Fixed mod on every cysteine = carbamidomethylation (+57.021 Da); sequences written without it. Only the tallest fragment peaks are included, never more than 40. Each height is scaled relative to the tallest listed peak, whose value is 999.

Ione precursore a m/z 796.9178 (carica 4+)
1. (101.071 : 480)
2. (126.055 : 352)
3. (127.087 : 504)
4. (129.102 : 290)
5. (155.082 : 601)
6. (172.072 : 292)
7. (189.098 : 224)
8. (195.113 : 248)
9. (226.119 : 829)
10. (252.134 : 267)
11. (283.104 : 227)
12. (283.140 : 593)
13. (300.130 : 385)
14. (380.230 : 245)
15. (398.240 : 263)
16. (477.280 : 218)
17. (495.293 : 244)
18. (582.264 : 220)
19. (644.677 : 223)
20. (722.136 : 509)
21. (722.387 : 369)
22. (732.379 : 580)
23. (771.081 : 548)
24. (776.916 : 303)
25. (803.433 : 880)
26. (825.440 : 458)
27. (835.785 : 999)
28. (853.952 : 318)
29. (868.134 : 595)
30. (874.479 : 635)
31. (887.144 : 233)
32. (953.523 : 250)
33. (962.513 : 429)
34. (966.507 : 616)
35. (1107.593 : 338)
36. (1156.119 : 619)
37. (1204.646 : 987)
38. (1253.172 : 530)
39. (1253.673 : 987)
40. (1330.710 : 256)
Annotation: y4 = 398.24, y5 = 495.29, y9 = 874.48, y16++ = 776.92, y17++ = 825.44, y18++ = 853.95, y20++ = 966.51, y20+++ = 644.68, y23++ = 1107.59, y24++ = 1156.12, y24+++ = 771.08, y25++ = 1204.65, y25+++ = 803.43, y26++ = 1253.17, y26+++ = 835.79, y27+++ = 868.13, y28+++ = 887.14, b2 = 172.07, b3 = 300.13, b6 = 582.26, y1-H2O = 129.10, y4-H2O = 380.23, b3-NH3 = 283.10, int(GP-CO) = 127.09, int(GP) = 155.08, int(PP) = 195.11, int(QP) = 226.12, int(GPP) = 252.13, int(PQG) = 283.14, int(PPPGK) = 477.28, Q immonium = 101.07, y26++ isotope = 1253.67
Likeliest peptide: GNQPQGPPPPPGKPQGPPPQGGNKPQGPPPPGK via the M+1 peak [fairly confident, 90%]
Calculated monoisotopic mass: 3182.6374 Da | Explained intensity: 84% | Observed mass: 3183.642 Da (M+1 peak)

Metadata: Organism: Homo sapiens. Experimental condition: material: stimulated saliva; extract: LysC and trypsin digest; method: nano-LC C18 reversed phase, Q Exactive HF, top12 DDA HCD. Fragmentation was carried out by HCD.